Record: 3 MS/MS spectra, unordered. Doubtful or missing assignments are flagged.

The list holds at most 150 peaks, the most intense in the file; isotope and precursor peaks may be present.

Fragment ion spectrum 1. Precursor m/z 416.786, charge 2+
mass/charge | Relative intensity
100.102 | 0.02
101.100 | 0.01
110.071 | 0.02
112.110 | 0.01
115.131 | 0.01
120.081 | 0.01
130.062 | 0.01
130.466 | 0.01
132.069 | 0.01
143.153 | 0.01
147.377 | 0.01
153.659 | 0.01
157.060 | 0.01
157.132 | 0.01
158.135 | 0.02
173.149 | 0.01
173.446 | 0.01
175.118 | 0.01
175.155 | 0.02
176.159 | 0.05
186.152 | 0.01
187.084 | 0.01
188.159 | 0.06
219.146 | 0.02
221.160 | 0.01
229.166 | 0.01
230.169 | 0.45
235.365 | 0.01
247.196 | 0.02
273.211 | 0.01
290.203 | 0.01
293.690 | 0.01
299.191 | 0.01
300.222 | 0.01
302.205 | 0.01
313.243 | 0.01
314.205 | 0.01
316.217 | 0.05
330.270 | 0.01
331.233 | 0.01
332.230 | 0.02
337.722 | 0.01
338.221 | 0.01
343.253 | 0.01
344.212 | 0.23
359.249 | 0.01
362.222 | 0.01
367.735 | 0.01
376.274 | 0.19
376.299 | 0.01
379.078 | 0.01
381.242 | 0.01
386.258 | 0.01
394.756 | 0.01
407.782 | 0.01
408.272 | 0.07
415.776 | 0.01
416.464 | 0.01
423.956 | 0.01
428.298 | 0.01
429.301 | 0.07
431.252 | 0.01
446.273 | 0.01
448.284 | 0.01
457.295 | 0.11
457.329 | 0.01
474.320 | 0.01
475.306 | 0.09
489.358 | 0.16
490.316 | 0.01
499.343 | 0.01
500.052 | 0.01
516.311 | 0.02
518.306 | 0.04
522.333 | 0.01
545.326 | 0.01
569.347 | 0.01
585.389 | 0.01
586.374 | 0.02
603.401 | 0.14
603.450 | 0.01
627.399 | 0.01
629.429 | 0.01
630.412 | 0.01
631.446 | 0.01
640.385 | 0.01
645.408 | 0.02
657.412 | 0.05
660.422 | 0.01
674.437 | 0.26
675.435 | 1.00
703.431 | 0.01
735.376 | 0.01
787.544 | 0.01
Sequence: unknown

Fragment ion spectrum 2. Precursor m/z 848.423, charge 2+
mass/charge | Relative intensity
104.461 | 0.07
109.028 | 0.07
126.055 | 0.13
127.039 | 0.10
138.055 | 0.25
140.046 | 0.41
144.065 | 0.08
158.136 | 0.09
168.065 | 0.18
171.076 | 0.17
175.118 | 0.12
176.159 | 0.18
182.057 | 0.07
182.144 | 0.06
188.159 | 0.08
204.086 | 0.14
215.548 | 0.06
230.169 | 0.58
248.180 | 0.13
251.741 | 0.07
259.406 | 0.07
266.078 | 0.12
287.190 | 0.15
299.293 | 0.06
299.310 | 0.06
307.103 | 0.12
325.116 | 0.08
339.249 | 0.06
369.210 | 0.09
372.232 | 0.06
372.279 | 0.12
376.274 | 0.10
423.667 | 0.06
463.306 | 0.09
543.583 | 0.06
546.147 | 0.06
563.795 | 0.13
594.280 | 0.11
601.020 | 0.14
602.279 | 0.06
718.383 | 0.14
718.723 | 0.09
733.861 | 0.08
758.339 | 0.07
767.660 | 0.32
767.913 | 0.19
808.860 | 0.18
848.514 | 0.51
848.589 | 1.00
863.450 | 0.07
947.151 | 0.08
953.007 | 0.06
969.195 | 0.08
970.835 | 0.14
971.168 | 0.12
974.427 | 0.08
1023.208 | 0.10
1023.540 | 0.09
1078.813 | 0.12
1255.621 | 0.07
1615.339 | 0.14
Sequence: not identified

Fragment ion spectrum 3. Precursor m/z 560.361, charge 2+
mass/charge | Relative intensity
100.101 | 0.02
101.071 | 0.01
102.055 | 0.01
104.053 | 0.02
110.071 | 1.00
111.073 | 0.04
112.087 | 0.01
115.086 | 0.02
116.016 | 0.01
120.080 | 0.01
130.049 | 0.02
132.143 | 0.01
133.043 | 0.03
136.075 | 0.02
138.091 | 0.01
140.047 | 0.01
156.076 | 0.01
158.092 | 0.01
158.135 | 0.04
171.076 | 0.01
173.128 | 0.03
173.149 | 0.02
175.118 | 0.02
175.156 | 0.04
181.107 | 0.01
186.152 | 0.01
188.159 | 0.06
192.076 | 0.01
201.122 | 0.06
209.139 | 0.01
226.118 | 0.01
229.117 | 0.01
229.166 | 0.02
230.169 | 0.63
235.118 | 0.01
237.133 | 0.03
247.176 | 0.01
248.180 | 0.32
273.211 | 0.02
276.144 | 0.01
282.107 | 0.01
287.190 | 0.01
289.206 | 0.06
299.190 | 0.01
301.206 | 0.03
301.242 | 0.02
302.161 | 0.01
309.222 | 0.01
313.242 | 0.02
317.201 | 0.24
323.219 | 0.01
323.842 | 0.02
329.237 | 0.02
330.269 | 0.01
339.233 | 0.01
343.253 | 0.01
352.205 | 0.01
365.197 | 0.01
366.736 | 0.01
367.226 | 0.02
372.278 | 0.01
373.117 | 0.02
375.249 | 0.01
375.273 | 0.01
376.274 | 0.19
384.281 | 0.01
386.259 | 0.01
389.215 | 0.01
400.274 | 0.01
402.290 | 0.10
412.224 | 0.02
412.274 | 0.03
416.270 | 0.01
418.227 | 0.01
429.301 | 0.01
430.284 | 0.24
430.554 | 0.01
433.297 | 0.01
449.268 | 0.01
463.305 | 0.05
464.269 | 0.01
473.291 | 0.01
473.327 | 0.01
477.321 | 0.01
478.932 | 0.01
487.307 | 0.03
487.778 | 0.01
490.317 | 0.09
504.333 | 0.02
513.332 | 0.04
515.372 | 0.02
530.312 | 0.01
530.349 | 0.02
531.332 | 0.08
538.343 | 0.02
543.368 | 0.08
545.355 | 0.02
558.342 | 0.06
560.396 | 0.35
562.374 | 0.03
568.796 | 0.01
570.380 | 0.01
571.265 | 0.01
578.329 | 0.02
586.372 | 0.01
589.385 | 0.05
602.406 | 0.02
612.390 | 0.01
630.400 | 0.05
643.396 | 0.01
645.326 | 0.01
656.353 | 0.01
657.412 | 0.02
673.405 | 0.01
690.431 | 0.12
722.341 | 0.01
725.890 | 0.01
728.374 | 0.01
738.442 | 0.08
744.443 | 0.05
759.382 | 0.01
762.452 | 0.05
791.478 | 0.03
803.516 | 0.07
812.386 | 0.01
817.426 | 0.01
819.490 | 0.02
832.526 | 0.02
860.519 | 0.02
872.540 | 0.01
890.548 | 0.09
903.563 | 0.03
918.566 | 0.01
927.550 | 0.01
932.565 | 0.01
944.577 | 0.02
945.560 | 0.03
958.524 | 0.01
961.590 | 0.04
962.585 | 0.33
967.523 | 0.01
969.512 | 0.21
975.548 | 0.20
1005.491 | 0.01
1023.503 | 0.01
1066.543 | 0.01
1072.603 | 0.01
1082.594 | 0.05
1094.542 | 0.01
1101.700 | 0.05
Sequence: (+229.16)-VTGAVSK(+229.16)
Certainty: 75%
Competing matches: anything else (25%)
What each peak is:
ion	m/z
intact tag	230.169
b2	430.284
y1	376.274
y5	690.431
a2	402.290
b4	558.342
y2	463.305
b6	744.443
y3	562.374
b3	487.307
b2-H2O	412.274
y6	791.478
b1	329.237
b5	657.412
a1	301.242
a4	530.349
y5-NH3	673.405

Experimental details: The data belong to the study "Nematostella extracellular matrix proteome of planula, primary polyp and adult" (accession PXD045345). The sample under study is from Nematostella vectensis. The proteins were cleaved with trypsin. Spectrometer: Q Exactive.